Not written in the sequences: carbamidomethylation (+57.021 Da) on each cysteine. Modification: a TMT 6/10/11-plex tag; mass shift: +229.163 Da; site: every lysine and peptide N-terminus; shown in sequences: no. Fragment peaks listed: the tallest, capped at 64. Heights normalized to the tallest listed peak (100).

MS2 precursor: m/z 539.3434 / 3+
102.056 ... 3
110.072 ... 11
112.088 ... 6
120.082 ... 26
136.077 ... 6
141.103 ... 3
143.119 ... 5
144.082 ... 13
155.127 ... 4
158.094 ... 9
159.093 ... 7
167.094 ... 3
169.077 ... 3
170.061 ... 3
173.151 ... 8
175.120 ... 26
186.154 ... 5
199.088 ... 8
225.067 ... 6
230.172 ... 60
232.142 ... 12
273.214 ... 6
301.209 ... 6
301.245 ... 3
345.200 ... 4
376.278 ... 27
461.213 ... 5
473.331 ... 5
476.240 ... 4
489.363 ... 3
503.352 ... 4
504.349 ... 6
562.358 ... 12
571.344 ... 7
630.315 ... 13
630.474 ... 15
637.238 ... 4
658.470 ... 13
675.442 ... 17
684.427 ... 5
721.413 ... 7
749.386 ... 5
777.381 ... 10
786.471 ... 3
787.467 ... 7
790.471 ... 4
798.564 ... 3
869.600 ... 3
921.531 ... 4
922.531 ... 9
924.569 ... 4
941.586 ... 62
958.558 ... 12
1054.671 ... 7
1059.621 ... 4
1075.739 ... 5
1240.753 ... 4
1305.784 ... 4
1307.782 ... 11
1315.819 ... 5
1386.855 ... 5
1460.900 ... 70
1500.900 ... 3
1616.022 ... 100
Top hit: AKPADIWK
Posterior probability: 99%
Modifications: only the fixed ones
Precursor error: +1.1 ppm
Matched intensity: 48%
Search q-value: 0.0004
Fragment annotation:
- immonium W, 159.093
- cleaved tag, 230.172
- a1, 273.214
- b1, 301.209
- y1, 376.278
- y2, 562.358
- a2, 630.474
- b2, 658.470
- y3, 675.442
- y4, 790.471
- b5, 941.586
- y6, 958.558
- b6, 1054.671
- b7, 1240.753
- y7, 1315.819
- prec, 1616.022

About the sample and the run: Origin (species): Cupriavidus necator H16. Sample conditions: strain: H16; material: cells. The peptides come from proteins digested with trypsin. Instrument = Q Exactive. Where isotope peaks gave a fragment's charge, it was converted to its singly charged m/z.